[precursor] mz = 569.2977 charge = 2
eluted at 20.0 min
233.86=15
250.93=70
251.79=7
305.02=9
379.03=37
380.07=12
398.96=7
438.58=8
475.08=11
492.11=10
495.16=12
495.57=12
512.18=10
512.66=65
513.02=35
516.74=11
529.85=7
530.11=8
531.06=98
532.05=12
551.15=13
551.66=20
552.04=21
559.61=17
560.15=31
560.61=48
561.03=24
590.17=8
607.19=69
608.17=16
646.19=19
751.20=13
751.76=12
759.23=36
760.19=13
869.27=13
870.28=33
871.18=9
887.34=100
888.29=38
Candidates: {"IHQIDPETGK": "high, 99%"}
Chemical formula: C49H80N14O17; Theoretical neutral mass: 1136.5826 Da; Mass error: -1.5 ppm; Bond coverage: 6 of 9; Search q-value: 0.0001; Order not shown by the fragments: P6-E7, T8-K10
Labelled peaks: b2 (250.93) | y3 (305.02) | b3 (379.03) | b4-NH3 (475.08) | b4 (492.11) | y9^2+ (512.66) | y5 (531.06) | y5 13C (532.05) | prec-H2O^2+ (560.61) | b5-NH3 (590.17) | b5 (607.19) | b5 13C (608.17) | y6 (646.19) | y7 (759.23) | y7 13C (760.19) | y8-H2O (869.27) | y8 (887.34) | y8 13C (888.29)

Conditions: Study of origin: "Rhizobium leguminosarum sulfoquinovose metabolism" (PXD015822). Sample organism: Rhizobium cf. leguminosarum. Conditions of this sample: material: whole cell lysate; treatment: sulfoquinovose. Protein digestion was performed with trypsin. Fragment spectra were generated by CID and measured on LTQ Orbitrap Elite. Fragment m/z values are accurate only to about 0.5.